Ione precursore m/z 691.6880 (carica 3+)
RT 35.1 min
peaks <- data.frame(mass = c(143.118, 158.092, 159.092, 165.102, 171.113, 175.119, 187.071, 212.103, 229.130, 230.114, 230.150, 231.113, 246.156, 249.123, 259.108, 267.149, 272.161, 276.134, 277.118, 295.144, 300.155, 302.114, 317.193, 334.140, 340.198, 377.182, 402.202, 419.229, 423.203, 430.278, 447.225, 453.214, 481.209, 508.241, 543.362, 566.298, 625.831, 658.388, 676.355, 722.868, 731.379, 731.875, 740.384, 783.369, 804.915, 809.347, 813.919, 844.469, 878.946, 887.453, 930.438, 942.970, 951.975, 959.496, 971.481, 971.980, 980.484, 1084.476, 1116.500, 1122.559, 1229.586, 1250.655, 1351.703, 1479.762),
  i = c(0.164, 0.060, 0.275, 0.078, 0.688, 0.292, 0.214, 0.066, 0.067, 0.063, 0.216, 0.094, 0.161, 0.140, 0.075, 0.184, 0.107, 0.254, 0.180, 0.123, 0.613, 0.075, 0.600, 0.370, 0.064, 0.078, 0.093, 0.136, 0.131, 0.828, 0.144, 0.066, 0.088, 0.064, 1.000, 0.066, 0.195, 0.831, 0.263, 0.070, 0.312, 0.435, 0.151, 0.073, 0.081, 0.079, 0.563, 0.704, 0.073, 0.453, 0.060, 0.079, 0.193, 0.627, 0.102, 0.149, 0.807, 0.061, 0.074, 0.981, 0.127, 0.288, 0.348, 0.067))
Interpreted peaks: y1 (175.119), y2 (246.156), y3 (317.193), y4 (430.278), y5 (543.362), y6 (658.388), y7 (844.469), y8 (959.496), y9 (1122.559), y10 (1250.655), y10^2 (625.831), y11 (1351.703), y11^2 (676.355), y12 (1479.762), y12^2 (740.384), y13^2 (813.919), y14^2 (887.453), y15^2 (951.975), y16^2 (980.484), b2 (171.113), b3 (300.155), b4 (447.225), b10 (1229.586), y1-NH3 (158.092), y2-NH3 (229.130), y12-H2O^2 (731.379), y12-NH3^2 (731.875), y13-H2O^2 (804.915), y15-H2O^2 (942.970), y16-H2O^2 (971.481), y16-NH3^2 (971.980), a2 (143.118), a3 (272.161), a4 (419.229), int(GE) (187.071), int(QT-H2O) (212.103), int(QT) (230.114), int(TK) (230.150), int(EF-CO) (249.123), int(EF-H2O) (259.108), int(FF-CO) (267.149), int(FQ) (276.134), int(EF) (277.118), int(FF) (295.144), int(DW) (302.114), int(GEF) (334.140), int(FQT) (377.182), int(FFQ) (423.203), int(GEFF) (481.209), int(TKYD) (508.241), imm(W) (159.092)
Hits:
1) LGEFFQTKYDWDLLAAR - secure, 99%
Theoretical neutral mass: 2072.0367 Da
Precursor error: +2.6 ppm
Share of listed intensity explained: 94%
Cleavages seen: 16 of 16
Protein: 116 kDa U5 small nuclear ribonucleoprotein component (EFTUD2, Q15029)
Taxon: Homo sapiens
Measured neutral mass: 2072.042 Da
Residues whose order the peaks leave open: none

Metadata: The sample analysed here came from Homo sapiens. Digestion protease: trypsin. The fragments were produced by HCD.